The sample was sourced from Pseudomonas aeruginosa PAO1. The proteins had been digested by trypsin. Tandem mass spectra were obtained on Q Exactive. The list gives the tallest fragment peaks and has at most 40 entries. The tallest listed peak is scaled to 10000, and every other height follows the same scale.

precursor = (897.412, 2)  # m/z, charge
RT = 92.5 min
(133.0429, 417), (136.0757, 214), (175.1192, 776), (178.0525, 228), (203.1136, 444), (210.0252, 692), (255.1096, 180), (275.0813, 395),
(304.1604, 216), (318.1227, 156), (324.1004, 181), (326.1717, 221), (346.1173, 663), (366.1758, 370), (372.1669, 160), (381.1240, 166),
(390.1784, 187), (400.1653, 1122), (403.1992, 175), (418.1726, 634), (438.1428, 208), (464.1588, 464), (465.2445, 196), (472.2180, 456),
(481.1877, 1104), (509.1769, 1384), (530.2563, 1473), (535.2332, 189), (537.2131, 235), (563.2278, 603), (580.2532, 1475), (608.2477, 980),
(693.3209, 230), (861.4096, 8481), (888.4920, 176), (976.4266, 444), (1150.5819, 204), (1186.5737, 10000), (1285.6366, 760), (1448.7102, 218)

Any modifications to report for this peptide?
Modified: yes (carbamidomethylation on C4).

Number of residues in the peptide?
Residue count: 16.

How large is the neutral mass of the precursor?
1792.809 Da, from (m/z − 1.00728) × 2.

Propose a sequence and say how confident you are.
AGGC(cam)YVPLDPAYPEER - near certain, 99%

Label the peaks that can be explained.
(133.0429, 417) [imm C(cam)], (136.0757, 214) [imm Y], (175.1192, 776) [y1], (178.0525, 228) [?], (203.1136, 444) [?], (210.0252, 692) [?], (255.1096, 180) [?], (275.0813, 395) [internal GGC(cam)],
(304.1604, 216) [y2], (318.1227, 156) [a4], (324.1004, 181) [internal C(cam)Y], (326.1717, 221) [internal PLD], (346.1173, 663) [b4], (366.1758, 370) [?], (372.1669, 160) [?], (381.1240, 166) [internal GC(cam)Y],
(390.1784, 187) [?], (400.1653, 1122) [?], (403.1992, 175) [?], (418.1726, 634) [?], (438.1428, 208) [internal GGC(cam)Y], (464.1588, 464) [?], (465.2445, 196) [?], (472.2180, 456) [?],
(481.1877, 1104) [a5], (509.1769, 1384) [b5], (530.2563, 1473) [y4], (535.2332, 189) [?], (537.2131, 235) [?], (563.2278, 603) [?], (580.2532, 1475) [a6], (608.2477, 980) [b6],
(693.3209, 230) [y5], (861.4096, 8481) [y7], (888.4920, 176) [?], (976.4266, 444) [y8], (1150.5819, 204) [?], (1186.5737, 10000) [y10], (1285.6366, 760) [y11], (1448.7102, 218) [y12]

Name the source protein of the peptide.
AMB antimetabolite synthetase AmbB (ambB, Q9I1H0), residues 312 to 327.

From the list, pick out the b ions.
b4, b5 and b6.

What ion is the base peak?
At m/z 1186.5737 the ion is y10, which denotes the last 10 residues (PLDPAYPEER), charge 1+.